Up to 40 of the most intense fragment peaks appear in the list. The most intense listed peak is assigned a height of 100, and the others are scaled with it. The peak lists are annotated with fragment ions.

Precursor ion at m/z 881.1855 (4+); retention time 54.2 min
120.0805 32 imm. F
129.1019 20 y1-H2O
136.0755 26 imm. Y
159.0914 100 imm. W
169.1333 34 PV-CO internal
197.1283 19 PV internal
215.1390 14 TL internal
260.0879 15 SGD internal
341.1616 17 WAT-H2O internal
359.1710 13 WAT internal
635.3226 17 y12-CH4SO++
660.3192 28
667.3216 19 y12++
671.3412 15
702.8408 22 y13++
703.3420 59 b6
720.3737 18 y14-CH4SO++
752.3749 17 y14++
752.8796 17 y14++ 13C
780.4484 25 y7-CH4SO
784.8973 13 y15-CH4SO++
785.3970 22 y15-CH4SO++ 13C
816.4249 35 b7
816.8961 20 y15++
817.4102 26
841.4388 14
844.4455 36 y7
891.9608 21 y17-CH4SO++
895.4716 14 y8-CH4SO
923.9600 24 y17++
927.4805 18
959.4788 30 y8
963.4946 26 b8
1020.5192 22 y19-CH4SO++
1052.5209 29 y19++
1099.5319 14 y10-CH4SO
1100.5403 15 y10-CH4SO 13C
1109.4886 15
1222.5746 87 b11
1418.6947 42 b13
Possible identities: {"IPSYNQLFSGDPVWATLEVAGLGM(ox)DGRHM(ox)VTK": 0.90}
Modified residues: oxidation on M24 and oxidation on M29
Chemical formula: C156H241N41O48S2
Share of listed intensity explained: 89%
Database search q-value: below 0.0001
Measured neutral mass: 3520.713 Da

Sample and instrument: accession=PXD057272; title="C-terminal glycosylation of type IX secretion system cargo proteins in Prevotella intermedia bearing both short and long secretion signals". The sample was prepared from Prevotella intermedia ATCC 25611 = DSM 20706. Anaerobic culture 24 h; membrane, vesicle and culture fluid fractions; partial TFMS deglycosylation; SDS-PAGE into 12 gel segments, in-gel trypsin digestion; nanoLC-MS/MS on Orbitrap Fusion Lumos with FAIMS (-25/-45 V), HCD and targeted CID. Digestion was done with trypsin. The experiment used Orbitrap Fusion Lumos as its mass spectrometer.